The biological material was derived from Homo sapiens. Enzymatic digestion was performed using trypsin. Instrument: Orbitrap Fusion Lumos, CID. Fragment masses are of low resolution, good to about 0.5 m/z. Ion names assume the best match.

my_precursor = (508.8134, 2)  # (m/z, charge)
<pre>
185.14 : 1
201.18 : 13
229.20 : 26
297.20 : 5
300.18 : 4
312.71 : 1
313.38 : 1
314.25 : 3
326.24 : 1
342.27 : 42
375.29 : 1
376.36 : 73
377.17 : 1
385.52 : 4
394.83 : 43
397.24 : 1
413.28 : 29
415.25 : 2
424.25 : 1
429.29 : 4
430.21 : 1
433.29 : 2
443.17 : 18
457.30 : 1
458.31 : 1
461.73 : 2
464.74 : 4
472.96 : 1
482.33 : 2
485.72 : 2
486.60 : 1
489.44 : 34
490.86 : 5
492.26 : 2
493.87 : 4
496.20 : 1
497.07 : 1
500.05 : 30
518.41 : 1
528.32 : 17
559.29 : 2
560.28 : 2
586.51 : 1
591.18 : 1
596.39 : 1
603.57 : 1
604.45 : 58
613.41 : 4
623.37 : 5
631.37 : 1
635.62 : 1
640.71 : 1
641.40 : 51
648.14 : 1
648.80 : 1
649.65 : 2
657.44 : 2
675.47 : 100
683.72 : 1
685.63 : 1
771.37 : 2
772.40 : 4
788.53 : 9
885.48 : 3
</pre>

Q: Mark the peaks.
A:
- y1 +K(tmt), 376.36
- y2 +L, 489.44
- y3 +D, 604.45
- y4 +A, 675.47
- y5 +I, 788.53
- y5++, 394.83
- b2 +DL, 229.20
- b3 +I, 342.27
- b4 +A, 413.28
- b5 +D, 528.32
- b6 +L, 641.40
- y4-H2O, 657.44
- b6-H2O, 623.37
- a2, 201.18
- a3, 314.25
- a6, 613.41
- precursor-H2O++, 500.05
- y1 M+1, 377.17

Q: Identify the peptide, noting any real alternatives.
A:
  DLIADLK(tmt) (prob. 0.99)